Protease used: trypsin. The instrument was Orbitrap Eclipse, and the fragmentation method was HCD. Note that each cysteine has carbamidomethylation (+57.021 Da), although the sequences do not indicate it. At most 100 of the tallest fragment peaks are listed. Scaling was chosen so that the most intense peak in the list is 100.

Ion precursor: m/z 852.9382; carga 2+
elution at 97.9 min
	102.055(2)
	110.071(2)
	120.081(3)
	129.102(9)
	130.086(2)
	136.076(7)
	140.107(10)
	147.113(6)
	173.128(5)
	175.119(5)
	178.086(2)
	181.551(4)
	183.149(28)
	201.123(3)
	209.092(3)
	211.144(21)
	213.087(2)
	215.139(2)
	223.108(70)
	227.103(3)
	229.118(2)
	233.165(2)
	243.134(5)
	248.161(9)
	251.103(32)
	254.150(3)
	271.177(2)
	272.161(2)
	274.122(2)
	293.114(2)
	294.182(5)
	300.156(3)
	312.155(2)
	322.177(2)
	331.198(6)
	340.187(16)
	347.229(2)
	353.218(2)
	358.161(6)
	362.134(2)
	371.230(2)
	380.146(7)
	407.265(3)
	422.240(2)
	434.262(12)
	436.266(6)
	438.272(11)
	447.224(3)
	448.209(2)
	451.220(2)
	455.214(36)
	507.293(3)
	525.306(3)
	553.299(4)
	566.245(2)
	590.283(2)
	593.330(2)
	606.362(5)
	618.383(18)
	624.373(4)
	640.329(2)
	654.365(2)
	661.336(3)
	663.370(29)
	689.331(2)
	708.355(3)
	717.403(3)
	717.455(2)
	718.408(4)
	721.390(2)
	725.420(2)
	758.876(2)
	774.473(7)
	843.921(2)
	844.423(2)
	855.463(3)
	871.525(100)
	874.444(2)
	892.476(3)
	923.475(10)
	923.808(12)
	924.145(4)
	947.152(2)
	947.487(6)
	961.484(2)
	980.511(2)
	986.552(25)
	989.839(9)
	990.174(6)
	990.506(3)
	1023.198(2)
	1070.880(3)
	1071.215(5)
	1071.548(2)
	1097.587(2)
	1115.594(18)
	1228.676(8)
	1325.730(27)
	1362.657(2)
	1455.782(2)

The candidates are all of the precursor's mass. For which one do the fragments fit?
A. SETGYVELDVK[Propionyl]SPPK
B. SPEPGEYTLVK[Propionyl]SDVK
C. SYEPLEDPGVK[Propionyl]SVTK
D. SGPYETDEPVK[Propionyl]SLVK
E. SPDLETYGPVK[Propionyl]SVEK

C
b and y ions matched in the spectrum: 1 for A, 1 for B, 17 for C, 1 for D and 1 for E.

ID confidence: 90%
Assignments:
| m/z | ion |
|---|---|
| 871.525 | y8 |
| 223.108 | a2 |
| 455.214 | int PLED |
| 251.103 | b2 |
| 663.370 | y12++ |
| 183.149 | int PL-CO |
| 1325.730 | y12 |
| 986.552 | y9 |
| 211.144 | int PL |
| 1115.594 | y10 |
| 618.383 | y5 |
| 340.187 | int EPL |
| 434.262 | y4 |
| 438.272 | int PGVK[Propionyl] |
| 129.102 | y1-H2O |
| 248.161 | y2 |
| 1228.676 | y11 |
| 380.146 | b3 |
| 136.076 | immonium Y |
| 774.473 | y7 |
| 358.161 | int LED |
| 147.113 | y1 |
| 436.266 | y8++ |
| 243.134 | int LE |
| 173.128 | int VT-CO |
| 624.373 | int PGVK[Propionyl]SV |
| 201.123 | int VT |
| 525.306 | int PGVK[Propionyl]S |
| 227.103 | int EP |
| 209.092 | int EP-H2O |
| 254.150 | int PGV |
| 1097.587 | y10-H2O |
| 347.229 | y3 |
| 215.139 | int LE-CO |
| 130.086 | y1-NH3 |
| 844.423 | p-NH3++ |
| 293.114 | int YE |
| 213.087 | int DP |
| 353.218 | int VK[Propionyl]S-H2O |
| 362.134 | b3-H2O |
| 717.455 | y6 |
| 590.283 | b5 |
| 102.055 | immonium E |
| 654.365 | y12-H2O++ |
| 272.161 | int K[Propionyl]S |
| 371.230 | int VK[Propionyl]S |
| 322.177 | int EPL-H2O |